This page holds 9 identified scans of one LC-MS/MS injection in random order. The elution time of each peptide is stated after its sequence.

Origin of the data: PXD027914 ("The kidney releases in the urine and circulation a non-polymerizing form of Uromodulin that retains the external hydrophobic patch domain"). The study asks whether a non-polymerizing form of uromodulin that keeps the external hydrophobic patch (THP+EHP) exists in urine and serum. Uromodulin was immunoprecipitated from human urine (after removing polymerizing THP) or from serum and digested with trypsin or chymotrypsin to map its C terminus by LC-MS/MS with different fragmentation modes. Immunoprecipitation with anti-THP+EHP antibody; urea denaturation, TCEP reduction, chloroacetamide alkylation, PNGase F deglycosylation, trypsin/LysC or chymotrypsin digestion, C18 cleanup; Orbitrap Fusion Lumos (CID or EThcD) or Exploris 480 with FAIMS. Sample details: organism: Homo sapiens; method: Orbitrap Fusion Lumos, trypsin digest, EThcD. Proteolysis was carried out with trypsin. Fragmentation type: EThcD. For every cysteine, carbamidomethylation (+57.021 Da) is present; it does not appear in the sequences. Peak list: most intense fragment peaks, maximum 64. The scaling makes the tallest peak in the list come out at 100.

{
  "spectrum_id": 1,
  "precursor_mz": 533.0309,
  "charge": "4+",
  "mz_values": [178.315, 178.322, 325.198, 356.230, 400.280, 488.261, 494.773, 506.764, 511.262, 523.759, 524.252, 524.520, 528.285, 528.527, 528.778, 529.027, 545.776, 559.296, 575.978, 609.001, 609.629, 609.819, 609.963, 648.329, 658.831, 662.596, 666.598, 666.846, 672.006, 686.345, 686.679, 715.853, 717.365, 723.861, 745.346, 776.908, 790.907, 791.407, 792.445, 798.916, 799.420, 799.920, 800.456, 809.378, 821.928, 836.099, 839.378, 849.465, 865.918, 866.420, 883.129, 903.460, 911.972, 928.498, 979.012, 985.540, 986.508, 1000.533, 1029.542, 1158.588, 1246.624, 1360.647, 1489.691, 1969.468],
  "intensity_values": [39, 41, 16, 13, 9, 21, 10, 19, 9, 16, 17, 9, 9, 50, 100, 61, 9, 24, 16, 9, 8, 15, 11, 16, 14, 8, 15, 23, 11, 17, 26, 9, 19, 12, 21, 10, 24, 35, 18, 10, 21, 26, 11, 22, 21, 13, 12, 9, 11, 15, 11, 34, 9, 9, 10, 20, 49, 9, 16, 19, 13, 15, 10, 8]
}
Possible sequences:
1. GLHYLVNNTESDEQLKIR	0.99
Peak assignments: c3 = 325.198, z3 = 400.280, c4 = 488.261, y8^2 = 494.773, b9^2 = 506.764, parent-18^4 = 528.527, parent-17^4 = 528.778, parent-17^4 isotope = 529.027, y9^2 = 559.296, y10^2 = 609.819, z16^3 = 648.329, z11^2 = 658.831, y11^2 = 666.846, z12^2 = 715.853, y12^2 = 723.861, c13^2 = 745.346, c14^2 = 809.378, z14^2 = 821.928, c15^2 = 865.918, c15^2 isotope = 866.420, z15^2 = 903.460, c8 = 928.498, c17^2 = 986.508, c9 = 1029.542, c10 = 1158.588, c12 = 1360.647, c13 = 1489.691
Eluted at 59.8 min

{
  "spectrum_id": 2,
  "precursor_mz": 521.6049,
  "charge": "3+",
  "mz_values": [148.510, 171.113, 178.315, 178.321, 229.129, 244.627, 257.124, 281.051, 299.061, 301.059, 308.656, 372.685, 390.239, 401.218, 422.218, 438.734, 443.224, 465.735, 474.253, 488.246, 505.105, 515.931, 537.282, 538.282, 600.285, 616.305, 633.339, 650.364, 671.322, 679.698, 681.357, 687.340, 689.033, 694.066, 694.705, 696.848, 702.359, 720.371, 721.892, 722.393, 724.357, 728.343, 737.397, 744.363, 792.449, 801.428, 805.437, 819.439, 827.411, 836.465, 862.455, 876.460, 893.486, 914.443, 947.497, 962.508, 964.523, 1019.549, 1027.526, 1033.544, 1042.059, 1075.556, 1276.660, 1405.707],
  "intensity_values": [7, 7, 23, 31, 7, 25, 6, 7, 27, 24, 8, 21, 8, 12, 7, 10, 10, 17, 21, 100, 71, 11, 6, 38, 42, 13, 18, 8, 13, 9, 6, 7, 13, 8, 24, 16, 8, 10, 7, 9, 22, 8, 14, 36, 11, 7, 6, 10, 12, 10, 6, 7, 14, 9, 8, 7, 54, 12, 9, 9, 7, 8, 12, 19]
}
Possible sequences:
1. VAYWLSVGAQPSER	0.99
Peak assignments: b2 = 171.113, y4^2 = 244.627, internal-GAQ = 257.124, y5^2 = 308.656, y7^2 = 372.685, y8^2 = 422.218, y9^2 = 465.735, y4 = 488.246, parent-17^3 = 515.931, c4 = 537.282, z5 = 600.285, y5 = 616.305, b5 = 633.339, c5 = 650.364, z6 = 671.322, y6 = 687.340, y12^2 = 696.848, b6-18 = 702.359, b6 = 720.371, z13^2 = 724.357, z7 = 728.343, c6 = 737.397, y7 = 744.363, b7-18 = 801.428, b7 = 819.439, z8 = 827.411, c7 = 836.465, b8 = 876.460, c8 = 893.486, z9 = 914.443, b9 = 947.497, c9 = 964.523, z10 = 1027.526, b10 = 1075.556, c12 = 1276.660, c13 = 1405.707
Eluted at 85.0 min

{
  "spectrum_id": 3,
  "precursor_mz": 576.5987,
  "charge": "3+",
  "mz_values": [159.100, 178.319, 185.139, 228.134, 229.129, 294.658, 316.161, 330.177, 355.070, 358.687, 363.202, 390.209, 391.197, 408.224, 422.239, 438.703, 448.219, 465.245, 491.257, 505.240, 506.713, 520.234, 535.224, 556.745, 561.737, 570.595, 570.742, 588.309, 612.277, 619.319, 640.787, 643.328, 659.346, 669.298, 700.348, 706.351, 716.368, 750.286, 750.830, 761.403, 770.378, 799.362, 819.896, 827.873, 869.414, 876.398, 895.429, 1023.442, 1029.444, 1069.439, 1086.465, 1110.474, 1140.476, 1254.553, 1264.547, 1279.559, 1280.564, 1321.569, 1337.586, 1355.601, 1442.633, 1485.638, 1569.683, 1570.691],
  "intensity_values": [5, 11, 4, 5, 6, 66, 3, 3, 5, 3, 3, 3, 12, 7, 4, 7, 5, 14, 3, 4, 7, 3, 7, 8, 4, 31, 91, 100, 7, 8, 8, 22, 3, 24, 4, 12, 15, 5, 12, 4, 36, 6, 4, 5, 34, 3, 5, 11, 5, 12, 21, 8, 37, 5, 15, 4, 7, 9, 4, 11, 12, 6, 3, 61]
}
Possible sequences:
1. GGLYGGPSYCGAPTSQR	0.99
Peak assignments: z1 = 159.100, b3 = 228.134, y5^2 = 294.658, y6^2 = 330.177, y7^2 = 358.687, a4 = 363.202, y3 = 390.209, b4 = 391.197, c4 = 408.224, y8^2 = 438.703, b5 = 448.219, c5 = 465.245, y4 = 491.257, b6 = 505.240, y9^2 = 520.234, parent-18^3 = 570.595, y5 = 588.309, y11^2 = 612.277, c7 = 619.319, y12^2 = 640.787, z6 = 643.328, y6 = 659.346, y13^2 = 669.298, z7 = 700.348, c8 = 706.351, y7 = 716.368, y14^2 = 750.830, z15^2 = 799.362, z16^2 = 827.873, c9 = 869.414, y8 = 876.398, z9 = 1023.442, c10 = 1029.444, b11 = 1069.439, c11 = 1086.465, z10 = 1110.474, b12 = 1140.476, c13 = 1254.553, z12 = 1264.547, y12 = 1280.564, z13 = 1321.569, y13 = 1337.586, c14 = 1355.601, c15 = 1442.633, z14+1 = 1485.638, c16-1 = 1569.683, c16 = 1570.691
Eluted at 52.7 min

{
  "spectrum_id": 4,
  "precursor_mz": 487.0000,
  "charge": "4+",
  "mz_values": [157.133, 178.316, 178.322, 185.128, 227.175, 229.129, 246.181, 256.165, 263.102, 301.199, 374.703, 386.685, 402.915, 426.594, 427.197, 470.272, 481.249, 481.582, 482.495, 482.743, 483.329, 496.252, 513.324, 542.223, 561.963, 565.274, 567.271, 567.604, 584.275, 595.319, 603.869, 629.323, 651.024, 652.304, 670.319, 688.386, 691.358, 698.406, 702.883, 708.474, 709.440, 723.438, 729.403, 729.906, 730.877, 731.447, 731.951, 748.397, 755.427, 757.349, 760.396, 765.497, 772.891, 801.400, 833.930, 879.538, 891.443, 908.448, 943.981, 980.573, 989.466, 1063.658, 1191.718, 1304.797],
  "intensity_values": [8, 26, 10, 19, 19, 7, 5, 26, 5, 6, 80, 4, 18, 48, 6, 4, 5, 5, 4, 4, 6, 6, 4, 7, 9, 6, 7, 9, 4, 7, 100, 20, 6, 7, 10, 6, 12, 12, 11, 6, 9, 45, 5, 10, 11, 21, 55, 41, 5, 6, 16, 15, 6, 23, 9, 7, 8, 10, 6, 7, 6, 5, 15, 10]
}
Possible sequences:
1. FDFDKSVVKPNSYGDVK	0.99
Peak assignments: y2 = 246.181, b2 = 263.102, c3 = 427.197, parent-18^4 = 482.495, parent-17^4 = 482.743, z9^2 = 496.252, c4 = 542.223, z5 = 565.274, b15^3 = 567.271, b15^3 isotope = 567.604, z11^2 = 595.319, z6 = 652.304, c5 = 670.319, c12^2 = 691.358, z13^2 = 702.883, c6 = 757.349, z14^2 = 760.396, c13^2 = 772.891, c14^2 = 801.400, z15^2 = 833.930, z16^2 = 891.443, c16^2 = 908.448
Eluted at 62.7 min

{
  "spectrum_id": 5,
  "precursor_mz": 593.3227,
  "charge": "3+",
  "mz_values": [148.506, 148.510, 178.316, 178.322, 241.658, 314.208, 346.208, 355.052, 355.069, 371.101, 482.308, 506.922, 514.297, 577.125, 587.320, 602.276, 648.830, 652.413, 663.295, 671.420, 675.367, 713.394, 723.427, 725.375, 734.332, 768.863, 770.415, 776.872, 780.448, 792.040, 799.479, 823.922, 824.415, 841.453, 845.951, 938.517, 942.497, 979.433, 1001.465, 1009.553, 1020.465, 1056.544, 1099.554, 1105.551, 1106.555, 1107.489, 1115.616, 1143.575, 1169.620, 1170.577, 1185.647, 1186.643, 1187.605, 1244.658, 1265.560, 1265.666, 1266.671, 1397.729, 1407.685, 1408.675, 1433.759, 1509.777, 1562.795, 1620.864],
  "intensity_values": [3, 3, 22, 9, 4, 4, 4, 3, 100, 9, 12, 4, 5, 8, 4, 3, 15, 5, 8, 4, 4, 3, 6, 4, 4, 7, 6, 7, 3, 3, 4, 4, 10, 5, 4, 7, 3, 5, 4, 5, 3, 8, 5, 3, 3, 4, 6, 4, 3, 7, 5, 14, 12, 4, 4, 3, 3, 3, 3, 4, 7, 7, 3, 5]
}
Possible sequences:
1. AKEAPAAGGATGGSGIPPIR	0.99
Peak assignments: y4^2 = 241.658, c3 = 346.208, y4 = 482.308, c5 = 514.297, parent-18^3 = 587.320, b16^2 = 648.830, y6 = 652.413, c8 = 713.394, z7 = 723.427, c9 = 770.415, z8 = 780.448, c10 = 841.453, z19^2 = 845.951, z10 = 938.517, c11 = 942.497, z11 = 1009.553, c13 = 1056.544, c14 = 1143.575, z15 = 1265.666, z15+1 = 1266.671, z17 = 1433.759, z18 = 1562.795, c19 = 1620.864
Eluted at 39.7 min

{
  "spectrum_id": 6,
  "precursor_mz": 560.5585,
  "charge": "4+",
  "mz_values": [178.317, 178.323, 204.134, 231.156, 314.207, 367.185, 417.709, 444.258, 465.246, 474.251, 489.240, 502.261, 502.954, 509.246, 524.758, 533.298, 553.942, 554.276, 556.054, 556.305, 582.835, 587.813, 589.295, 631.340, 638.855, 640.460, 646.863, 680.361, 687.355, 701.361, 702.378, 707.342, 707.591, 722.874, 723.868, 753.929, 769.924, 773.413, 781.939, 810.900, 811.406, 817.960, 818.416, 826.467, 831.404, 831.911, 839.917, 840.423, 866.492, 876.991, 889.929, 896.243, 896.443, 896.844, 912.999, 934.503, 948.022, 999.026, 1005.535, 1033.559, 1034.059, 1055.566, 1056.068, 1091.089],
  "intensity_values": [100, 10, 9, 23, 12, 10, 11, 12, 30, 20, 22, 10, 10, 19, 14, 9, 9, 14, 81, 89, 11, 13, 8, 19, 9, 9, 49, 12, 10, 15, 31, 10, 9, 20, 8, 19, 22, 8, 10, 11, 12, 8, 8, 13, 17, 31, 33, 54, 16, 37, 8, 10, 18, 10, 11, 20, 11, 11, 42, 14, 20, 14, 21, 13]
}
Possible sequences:
1. RGDYLGATIQVIPHITDEIK	0.99
Peak assignments: c2 = 231.156, b7^2 = 367.185, b8^2 = 417.709, b9-18^2 = 465.246, b9^2 = 474.251, y13^3 = 502.954, c4 = 509.246, y9^2 = 533.298, parent-18^4 = 556.054, parent-17^4 = 556.305, y10^2 = 582.835, b11^2 = 587.813, z5 = 589.295, z11^2 = 638.855, y11^2 = 646.863, z6 = 702.378, y13^2 = 753.929, c14^2 = 769.924, b15^2 = 817.960, c15^2 = 826.467, z16^2 = 866.492, c16^2 = 876.991, c17^2 = 934.503, z17^2 = 948.022, c18^2 = 999.026, z18^2 = 1005.535, c19^2 = 1055.566, c19^2 isotope = 1056.068
Eluted at 109.0 min

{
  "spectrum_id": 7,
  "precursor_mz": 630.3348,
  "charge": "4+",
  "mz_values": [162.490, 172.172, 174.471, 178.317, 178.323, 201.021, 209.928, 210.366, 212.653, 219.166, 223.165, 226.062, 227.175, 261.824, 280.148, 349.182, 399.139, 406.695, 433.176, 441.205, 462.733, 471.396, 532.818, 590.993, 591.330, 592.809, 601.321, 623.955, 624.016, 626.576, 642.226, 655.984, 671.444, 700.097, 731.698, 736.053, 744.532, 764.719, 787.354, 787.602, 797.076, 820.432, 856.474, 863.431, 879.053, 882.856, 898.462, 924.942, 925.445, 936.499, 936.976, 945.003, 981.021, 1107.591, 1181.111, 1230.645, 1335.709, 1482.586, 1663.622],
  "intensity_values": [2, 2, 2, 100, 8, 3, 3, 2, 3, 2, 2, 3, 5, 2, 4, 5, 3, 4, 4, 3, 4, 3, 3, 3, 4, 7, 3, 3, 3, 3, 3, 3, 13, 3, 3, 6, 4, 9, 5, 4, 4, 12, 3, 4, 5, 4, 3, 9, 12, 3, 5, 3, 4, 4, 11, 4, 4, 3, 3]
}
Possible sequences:
1. LLVNLTDYLDTGLFLDHRPM(ox)R	0.99
Peak assignments: b2 = 227.175, z4^2 = 280.148, z7^2 = 462.733, z9^2 = 592.809, y16^3 = 655.984, c6 = 671.444, y18^3 = 731.698, y19^3 = 764.719, z20^3 = 797.076, z15^2 = 924.942, z15^2 isotope = 925.445, c17^2 = 981.021, c19^2 = 1107.591, c20^2 = 1181.111, c12 = 1335.709
Eluted at 143.4 min

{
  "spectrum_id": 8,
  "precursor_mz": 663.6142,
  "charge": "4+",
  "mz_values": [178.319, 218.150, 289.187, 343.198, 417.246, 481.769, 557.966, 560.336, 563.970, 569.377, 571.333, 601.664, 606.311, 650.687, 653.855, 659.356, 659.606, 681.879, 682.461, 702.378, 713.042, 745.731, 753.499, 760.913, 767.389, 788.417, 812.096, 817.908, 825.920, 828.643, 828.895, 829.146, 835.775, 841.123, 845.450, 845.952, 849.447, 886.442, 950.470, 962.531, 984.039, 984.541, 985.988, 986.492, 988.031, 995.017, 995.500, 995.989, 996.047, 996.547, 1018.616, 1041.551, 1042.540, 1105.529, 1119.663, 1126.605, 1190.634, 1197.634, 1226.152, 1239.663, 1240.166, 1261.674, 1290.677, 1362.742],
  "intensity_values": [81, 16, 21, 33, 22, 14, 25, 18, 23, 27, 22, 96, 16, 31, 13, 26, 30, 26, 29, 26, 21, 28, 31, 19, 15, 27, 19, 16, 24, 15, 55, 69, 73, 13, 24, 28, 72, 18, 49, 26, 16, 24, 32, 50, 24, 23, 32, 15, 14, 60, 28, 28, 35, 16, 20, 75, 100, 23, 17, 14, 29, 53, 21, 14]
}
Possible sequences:
1. NKIPVIAQHTGADSASVIFDAVQAAK	0.90
Peak assignments: y2 = 218.150, y3 = 289.187, y4 = 417.246, y9^2 = 481.769, c10^2 = 560.336, b17^3 = 563.970, c5 = 569.377, z6 = 571.333, b18^3 = 601.664, b19^3 = 650.687, y13^2 = 653.855, parent-17^4 = 659.356, parent-17^4 isotope = 659.606, c13^2 = 681.879, c6 = 682.461, y7 = 702.378, b22^3 = 745.731, c7 = 753.499, c15^2 = 760.913, z16^2 = 767.389, b23^3 = 788.417, b24^3 = 812.096, z17^2 = 817.908, y17^2 = 825.920, b25^3 = 835.775, z25^3 = 841.123, b17^2 = 845.450, b17^2 isotope = 845.952, y8 = 849.447, z18^2 = 886.442, z19^2 = 950.470, y9 = 962.531, c19^2 = 984.039, c19^2 isotope = 984.541, z20^2 = 985.988, z20^2 isotope = 986.492, c9 = 1018.616, c20^2 = 1041.551, z21^2 = 1042.540, c10 = 1119.663, c22^2 = 1126.605, c23^2 = 1190.634, c24^2 = 1226.152, c25^2 = 1261.674, z13 = 1290.677, c13 = 1362.742
Eluted at 104.3 min

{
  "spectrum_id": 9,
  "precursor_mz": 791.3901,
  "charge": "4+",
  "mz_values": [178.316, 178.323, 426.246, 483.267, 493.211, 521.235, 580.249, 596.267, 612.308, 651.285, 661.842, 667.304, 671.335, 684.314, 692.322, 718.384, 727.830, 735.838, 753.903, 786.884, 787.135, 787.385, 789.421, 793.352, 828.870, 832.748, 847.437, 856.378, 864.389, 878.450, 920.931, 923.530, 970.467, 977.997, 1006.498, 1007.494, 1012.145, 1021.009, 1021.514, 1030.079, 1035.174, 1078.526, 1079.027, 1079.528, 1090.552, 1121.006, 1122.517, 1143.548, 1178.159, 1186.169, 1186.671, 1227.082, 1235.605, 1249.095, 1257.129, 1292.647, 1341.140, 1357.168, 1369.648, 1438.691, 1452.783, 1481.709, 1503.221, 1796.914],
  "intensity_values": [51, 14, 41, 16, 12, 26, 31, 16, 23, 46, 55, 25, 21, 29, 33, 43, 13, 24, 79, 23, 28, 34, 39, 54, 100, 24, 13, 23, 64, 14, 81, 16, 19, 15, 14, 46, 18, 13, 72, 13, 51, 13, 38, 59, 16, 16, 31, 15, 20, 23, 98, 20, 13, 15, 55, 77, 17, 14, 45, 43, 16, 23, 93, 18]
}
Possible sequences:
1. LASHGLDLVDAMVIAADSSASDEKVAEYER	0.99
Peak assignments: c4 = 426.246, c5 = 483.267, z4 = 580.249, y4 = 596.267, b12^2 = 612.308, z5 = 651.285, b13^2 = 661.842, y5 = 667.304, z12^2 = 684.314, y12^2 = 692.322, b14^2 = 718.384, z13^2 = 727.830, y13^2 = 735.838, b15^2 = 753.903, parent-18^4 = 786.884, parent-17^4 = 787.135, parent-17^4 isotope = 787.385, b16^2 = 789.421, y14^2 = 793.352, y15^2 = 828.870, b25^3 = 832.748, z16^2 = 856.378, y16^2 = 864.389, z7 = 878.450, y17^2 = 920.931, c9 = 923.530, y18^2 = 970.467, c20^2 = 977.997, z8 = 1007.494, c22^2 = 1079.027, c22^2 isotope = 1079.528, z21^2 = 1121.006, z9 = 1122.517, c23^2 = 1143.548, z23^2 = 1227.082, c25^2 = 1257.129, c26^2 = 1292.647, z25^2 = 1341.140, c27^2 = 1357.168, z26^2 = 1369.648, c28^2 = 1438.691, c14 = 1452.783, c29^2 = 1503.221, c18 = 1796.914
Eluted at 134.4 min